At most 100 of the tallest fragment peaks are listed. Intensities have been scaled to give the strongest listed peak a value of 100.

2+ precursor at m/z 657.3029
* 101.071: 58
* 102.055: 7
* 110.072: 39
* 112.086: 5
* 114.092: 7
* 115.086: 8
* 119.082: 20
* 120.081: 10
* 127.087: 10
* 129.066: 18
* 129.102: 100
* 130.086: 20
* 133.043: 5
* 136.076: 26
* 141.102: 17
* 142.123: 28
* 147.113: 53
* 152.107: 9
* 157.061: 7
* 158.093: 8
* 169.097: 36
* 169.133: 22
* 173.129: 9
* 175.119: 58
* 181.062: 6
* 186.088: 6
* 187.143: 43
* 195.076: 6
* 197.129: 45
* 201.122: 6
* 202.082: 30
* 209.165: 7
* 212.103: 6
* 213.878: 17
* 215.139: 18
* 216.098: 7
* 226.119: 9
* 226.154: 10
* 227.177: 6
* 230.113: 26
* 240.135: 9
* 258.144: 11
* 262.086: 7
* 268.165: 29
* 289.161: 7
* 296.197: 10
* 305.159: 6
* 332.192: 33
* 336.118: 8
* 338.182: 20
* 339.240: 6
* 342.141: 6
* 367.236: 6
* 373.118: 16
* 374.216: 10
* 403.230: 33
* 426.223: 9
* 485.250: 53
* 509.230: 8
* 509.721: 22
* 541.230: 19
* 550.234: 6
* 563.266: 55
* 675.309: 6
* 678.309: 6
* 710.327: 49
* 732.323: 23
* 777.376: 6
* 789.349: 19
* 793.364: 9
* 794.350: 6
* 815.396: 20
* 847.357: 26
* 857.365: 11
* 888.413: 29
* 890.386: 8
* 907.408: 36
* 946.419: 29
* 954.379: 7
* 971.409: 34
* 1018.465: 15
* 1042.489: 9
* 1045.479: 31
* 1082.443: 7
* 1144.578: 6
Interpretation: LTQNM(ox)FC(cam)AGQK
Posterior probability: 0.99
Molecular formula: C54H88N16O18S2
Theoretical neutral mass: 1312.5904 Da
Mass error: +0.6 ppm
Explained intensity: 40%
Bond coverage: 8 of 10
Source protein: Uncharacterized protein (DPMN_121836, A0A9D4GNJ1)
Position in protein: 357-367
Observed mass: 1312.591 Da
Peaks accounted for: y1-H2O (129.102); immonium Q (101.071); y5 (563.266); y1 (147.113); y6 (710.327); b2-H2O (197.129); a2 (187.143); y8-CH4SO (907.408); y8 (971.409); y3 (332.192); y4 (403.230); y1-NH3 (130.086); b2 (215.139); y7 (857.365); y2-NH3 (258.144); immonium F (120.081); y7-CH4SO (793.364); y9-NH3 (1082.443); y8-NH3 (954.379); y9++ (550.234); immonium C(cam) (133.043)

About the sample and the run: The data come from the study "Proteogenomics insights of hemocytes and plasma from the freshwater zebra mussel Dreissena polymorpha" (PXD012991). Organism: Dreissena polymorpha. Proteogenomic study of zebra mussel hemolymph combining RNA-seq-derived protein databases with shotgun proteomics to discover immune proteins in hemocytes and plasma. Four hemolymph-derived protein samples were analysed. Digestion of the proteins employed trypsin. Spectra from Q Exactive.